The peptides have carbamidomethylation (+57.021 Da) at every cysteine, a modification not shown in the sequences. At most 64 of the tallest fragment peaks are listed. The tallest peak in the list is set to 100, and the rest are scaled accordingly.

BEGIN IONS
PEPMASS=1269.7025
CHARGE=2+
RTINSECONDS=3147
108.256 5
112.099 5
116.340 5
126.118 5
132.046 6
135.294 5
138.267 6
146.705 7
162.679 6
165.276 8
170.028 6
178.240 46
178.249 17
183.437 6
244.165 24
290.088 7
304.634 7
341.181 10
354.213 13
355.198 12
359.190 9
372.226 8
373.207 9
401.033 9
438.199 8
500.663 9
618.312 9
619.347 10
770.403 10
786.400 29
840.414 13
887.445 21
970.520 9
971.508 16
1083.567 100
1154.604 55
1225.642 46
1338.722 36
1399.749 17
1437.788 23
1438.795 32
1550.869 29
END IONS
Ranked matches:
- AVSTLTNTSLLVIAAPVTEGEVQPK (confidence 0.90)
PTMs: none; Molecular formula: C112H192N28O38; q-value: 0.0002; Measured neutral mass: 2537.390 Da
Fragment ions:
m/z 244.165: y2+
m/z 372.226: y3+
m/z 786.400: y7+
m/z 887.445: y8+
m/z 1083.567: y10+
m/z 1154.604: y11+
m/z 1225.642: y12+
m/z 1338.722: y13+
m/z 1437.788: y14+
m/z 1550.869: y15+
m/z 359.190: b4+
m/z 354.213: y3-H2O+
m/z 355.198: y3-NH3+
m/z 341.181: b4-H2O+
m/z 770.403: b8-H2O+
m/z 970.520: b10-H2O+
m/z 971.508: b10-NH3+
m/z 1438.795: b15-NH3+

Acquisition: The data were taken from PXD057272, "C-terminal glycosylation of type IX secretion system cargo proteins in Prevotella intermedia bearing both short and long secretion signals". The sample was taken from Prevotella intermedia ATCC 25611 = DSM 20706. Recorded for this sample: strain: ATCC 25611; medium: brain-heart infusion and tryptic soy broth with hemin, vitamin K and cysteine; time: 24 h growth. Cleaved with trypsin. Acquisition: HCD on Orbitrap Fusion Lumos.